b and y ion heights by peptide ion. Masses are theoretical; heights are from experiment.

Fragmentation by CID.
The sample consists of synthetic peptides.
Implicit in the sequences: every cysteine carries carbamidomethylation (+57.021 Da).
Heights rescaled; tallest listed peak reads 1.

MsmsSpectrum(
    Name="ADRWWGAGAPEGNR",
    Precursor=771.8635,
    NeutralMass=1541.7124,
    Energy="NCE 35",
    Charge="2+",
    mass=np.array([289.162,343.172,346.183,350.672,386.191,422.198,475.226,486.228,507.741,529.252,572.279,599.275,643.316,678.831,700.337,715.331,736.345,771.374,772.353,828.396,843.390,900.411,971.448,1014.475,1068.501,1197.544,1200.554,1254.565,1356.656,1368.608]),
    ab=np.array([0.01,0.07,0.11,0.01,0.01,0.01,0.01,0.01,0.01,0.02,0.08,0.01,0.03,1.00,0.06,0.04,0.03,0.01,0.01,0.13,0.03,0.02,0.13,0.10,0.01,0.20,0.17,0.01,0.01,0.05]),
    annotation=["y2","b3","y3","y7 2+","y8 2+","b7 2+","y4","b9 2+","y10 2+","b4","y5","b11 2+","y6","y12 2+","y7","b5","y13 2+","y8","b6","y9","b7","b8","b9","y10","b10","b11","y11","b12","y12","b13"]
)

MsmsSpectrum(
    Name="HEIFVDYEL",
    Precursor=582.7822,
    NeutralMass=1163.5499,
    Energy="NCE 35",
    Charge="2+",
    mass=np.array([261.145,267.109,313.668,371.182,380.193,424.208,517.235,527.261,539.235,626.330,638.303,741.357,785.372,898.456,904.420,1033.463]),
    ab=np.array([0.10,0.01,0.02,0.02,0.09,0.26,1.00,0.10,0.20,0.33,0.03,0.22,0.05,0.01,0.36,0.35]),
    annotation=["y2","b2","b5 2+","b6 2+","b3","y3","b8 2+","b4","y4","b5","y5","b6","y6","y7","b7","b8"]
)

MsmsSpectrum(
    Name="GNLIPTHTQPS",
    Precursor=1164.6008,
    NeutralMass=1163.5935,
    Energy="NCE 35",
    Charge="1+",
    mass=np.array([331.161,398.240,432.209,495.293,569.268,596.340,670.315,733.399,767.368,834.447,880.452,962.505,993.536,1059.558,1107.579]),
    ab=np.array([0.01,0.01,0.01,0.01,0.07,0.01,0.01,0.11,0.77,0.25,0.05,1.00,0.05,0.06,0.01]),
    annotation=["y3","b4","y4","b5","y5","b6","y6","b7","y7","b8","y8","b9","y9","b10","y10"]
)

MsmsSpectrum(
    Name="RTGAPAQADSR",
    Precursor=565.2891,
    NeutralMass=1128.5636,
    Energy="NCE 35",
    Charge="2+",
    mass=np.array([175.119,242.137,258.156,262.151,277.656,315.178,341.685,372.685,377.178,377.204,436.715,448.215,483.267,487.239,554.305,647.311,682.363,753.400,868.427,872.422,955.459,973.470]),
    ab=np.array([0.03,0.01,0.01,0.68,0.02,0.01,0.01,0.01,0.01,0.01,0.02,0.02,0.07,0.15,0.11,0.02,0.03,0.01,1.00,0.02,0.03,0.06]),
    annotation=["y1","b5 2+","b2","y2","b6 2+","b3","b7 2+","y7 2+","y3","b8 2+","y9 2+","y4","b5","y10 2+","b6","y6","b7","b8","b9","y9","b10","y10"]
)

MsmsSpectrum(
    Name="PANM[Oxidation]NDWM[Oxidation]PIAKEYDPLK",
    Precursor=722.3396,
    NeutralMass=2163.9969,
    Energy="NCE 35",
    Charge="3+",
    mass=np.array([260.197,283.140,318.174,357.250,430.175,446.742,472.277,482.261,538.803,544.218,587.329,635.340,659.245,701.318,753.887,764.383,765.839,811.400,845.325,847.371,868.422,892.477,904.885,941.939,953.411,963.515,992.360,1009.953,1034.479,1076.599,1089.413,1173.651,1202.497,1273.534,1320.687,1401.629,1506.766,1808.762]),
    ab=np.array([0.01,0.02,0.01,0.50,0.02,0.02,0.01,0.03,0.02,0.03,0.16,0.03,0.14,0.92,0.13,0.06,0.03,0.06,0.03,0.02,0.08,0.07,1.00,0.04,0.02,0.13,0.11,0.05,0.04,0.01,0.01,0.12,0.03,0.03,0.01,0.01,0.01,0.01]),
    annotation=["y2","b3","y5 2+","y3","b4","y7 2+","y4","y8 2+","y9 2+","b5","y10 2+","y5","b6","b12 2+","y12 2+","y6","b13 2+","y13 2+","b7","b14 2+","y14 2+","y7","b15 2+","y15 2+","b16 2+","y8","b8","b17 2+","y17 2+","y9","b9","y10","b10","b11","y11","b12","y12","b15"]
)

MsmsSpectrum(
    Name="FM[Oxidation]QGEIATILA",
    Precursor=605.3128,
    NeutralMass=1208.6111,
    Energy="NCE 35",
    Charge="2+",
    mass=np.array([203.139,295.111,316.223,417.271,423.170,480.191,488.308,722.318,730.435,793.355,894.403,915.515,1007.487,1120.571]),
    ab=np.array([0.34,0.01,0.01,0.63,0.01,0.04,0.04,0.02,0.01,0.01,0.13,0.02,1.00,0.01]),
    annotation=["y2","b2","y3","y4","b3","b4","y5","b6","y7","b7","b8","y9","b9","b10"]
)

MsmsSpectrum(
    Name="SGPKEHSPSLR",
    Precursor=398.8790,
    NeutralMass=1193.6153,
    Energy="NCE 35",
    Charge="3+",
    mass=np.array([145.061,175.119,236.648,242.114,280.164,288.203,318.659,362.175,370.208,375.235,410.701,413.214,454.217,472.288,477.262,499.251,510.759,525.788,554.299,559.320,636.310,696.379,723.342,820.395]),
    ab=np.array([0.02,0.02,0.26,0.01,0.20,0.01,0.25,1.00,0.03,0.09,0.01,0.01,0.01,0.58,0.01,0.01,0.02,0.06,0.01,0.10,0.15,0.01,0.06,0.01]),
    annotation=["b2","y1","y4 2+","b3","y5 2+","y2","b6 2+","b7 2+","b4","y3","b8 2+","y7 2+","b9 2+","y4","y8 2+","b5","b10 2+","y9 2+","y10 2+","y5","b6","y6","b7","b8"]
)

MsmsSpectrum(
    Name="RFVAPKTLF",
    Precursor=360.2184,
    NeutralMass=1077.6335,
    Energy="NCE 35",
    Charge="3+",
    mass=np.array([166.086,202.126,237.645,279.170,286.171,303.186,304.177,338.705,350.219,380.218,388.239,400.742,403.245,457.285,474.282,508.313,571.335,605.366,676.403,699.430,800.478]),
    ab=np.array([0.21,0.01,0.31,0.01,0.01,0.38,0.04,0.03,0.01,0.01,0.01,0.01,0.51,1.00,0.28,0.02,0.01,0.60,0.01,0.01,0.01]),
    annotation=["y1","b3 2+","b4 2+","y2","b5 2+","y5 2+","b2","y6 2+","b6 2+","y3","y7 2+","b7 2+","b3","b8 2+","b4","y4","b5","y5","y6","b6","b7"]
)

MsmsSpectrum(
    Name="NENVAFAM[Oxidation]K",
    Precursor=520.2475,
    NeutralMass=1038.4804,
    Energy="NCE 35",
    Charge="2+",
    mass=np.array([147.113,244.093,256.630,292.149,294.148,358.136,365.185,398.705,457.204,463.226,512.254,528.241,583.291,675.310,682.359,746.347,796.402,893.382,925.445]),
    ab=np.array([0.01,0.35,0.01,0.01,0.05,0.16,0.23,0.02,0.52,0.06,0.98,0.06,1.00,0.10,0.29,0.03,0.88,0.06,0.02]),
    annotation=["y1","b2","y4 2+","y5 2+","y2","b3","y3","y7 2+","b4","y8 2+","y4","b5","y5","b6","y6","b7","y7","b8","y8"]
)

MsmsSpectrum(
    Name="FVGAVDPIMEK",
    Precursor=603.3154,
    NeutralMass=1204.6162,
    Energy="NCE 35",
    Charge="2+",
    mass=np.array([247.144,276.155,304.166,309.170,366.683,375.203,407.196,416.218,474.271,480.247,520.280,529.781,589.298,617.333,686.351,732.360,799.435,831.428,902.465,930.475,959.487,1058.555,1059.518]),
    ab=np.array([0.17,0.02,0.06,0.01,0.01,0.13,0.03,0.01,0.16,0.03,0.01,0.03,0.06,0.11,0.01,0.30,0.03,0.32,0.04,0.03,1.00,0.02,0.03]),
    annotation=["b2","y2","b3","y5 2+","y6 2+","b4","y3","y7 2+","b5","y9 2+","y4","y10 2+","b6","y5","b7","y6","b8","y7","y8","b9","y9","y10","b10"]
)

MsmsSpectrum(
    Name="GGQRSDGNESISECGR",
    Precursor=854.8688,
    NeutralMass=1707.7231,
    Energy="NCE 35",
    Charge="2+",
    mass=np.array([243.109,392.171,399.210,451.192,469.206,486.242,521.214,526.227,594.766,601.269,608.246,612.251,655.768,658.290,659.287,721.330,733.818,739.302,767.813,772.333,797.847,808.362,826.358,901.376,937.404,988.408,1051.447,1101.492,1108.469,1188.524,1223.496,1310.528,1317.567,1477.597,1534.619]),
    ab=np.array([0.01,0.12,0.04,0.01,0.02,0.03,0.02,0.01,0.01,0.77,0.12,0.01,0.01,0.02,0.01,0.06,0.03,0.01,0.01,0.04,0.03,0.25,0.01,0.18,0.04,0.03,0.01,0.09,1.00,0.05,0.05,0.11,0.17,0.01,0.03]),
    annotation=["b3","y3","b4","b9 2+","y8 2+","b5","y4","y9 2+","b12 2+","b6","y5","y11 2+","y12 2+","b7","b13 2+","y6","y13 2+","b14 2+","b15 2+","b8","y14 2+","y7","y15 2+","b9","y8","b10","y9","b11","y10","b12","y11","y12","b13","b14","b15"]
)